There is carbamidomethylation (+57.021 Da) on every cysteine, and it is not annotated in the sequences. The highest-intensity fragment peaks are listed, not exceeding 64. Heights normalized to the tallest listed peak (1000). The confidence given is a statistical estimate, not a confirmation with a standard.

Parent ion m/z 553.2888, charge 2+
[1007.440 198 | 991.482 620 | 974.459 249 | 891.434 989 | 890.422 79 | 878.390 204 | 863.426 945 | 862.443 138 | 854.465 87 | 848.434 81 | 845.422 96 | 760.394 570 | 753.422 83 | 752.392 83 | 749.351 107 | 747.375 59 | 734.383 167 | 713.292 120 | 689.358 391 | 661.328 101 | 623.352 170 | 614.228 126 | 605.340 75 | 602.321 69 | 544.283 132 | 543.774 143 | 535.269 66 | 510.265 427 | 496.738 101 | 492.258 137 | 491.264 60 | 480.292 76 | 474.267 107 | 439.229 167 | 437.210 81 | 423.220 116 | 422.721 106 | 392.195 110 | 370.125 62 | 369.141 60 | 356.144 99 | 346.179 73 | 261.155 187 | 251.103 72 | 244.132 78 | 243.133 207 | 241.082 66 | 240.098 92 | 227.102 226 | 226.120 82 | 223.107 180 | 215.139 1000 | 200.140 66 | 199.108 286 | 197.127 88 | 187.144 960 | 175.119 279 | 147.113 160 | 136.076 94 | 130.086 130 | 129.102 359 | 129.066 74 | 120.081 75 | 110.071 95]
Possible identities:
- TLMASQGIER	very high, 99%
Precursor mass error: +3.0 ppm; Measured neutral mass: 1104.563 Da
Peaks accounted for: y_1 (175.119); a_2 (187.144); b_2-H2O (197.127); b_2 (215.139); b_3 (346.179); y_4 (474.267); precursor-H2O++ (544.283); y_5 (602.321); y_6 (689.358); y_7 (760.394); y_8 (891.434)

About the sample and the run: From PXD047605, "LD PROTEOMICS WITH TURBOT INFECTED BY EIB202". Sample organism: Scophthalmus maximus. Recorded for this sample: material: liver lipid droplets; time: 48 hours post-injection; treatment: PBS injection (control). Proteins were digested with trypsin. Peptides were fragmented with HCD and the spectra were recorded on Q Exactive HF.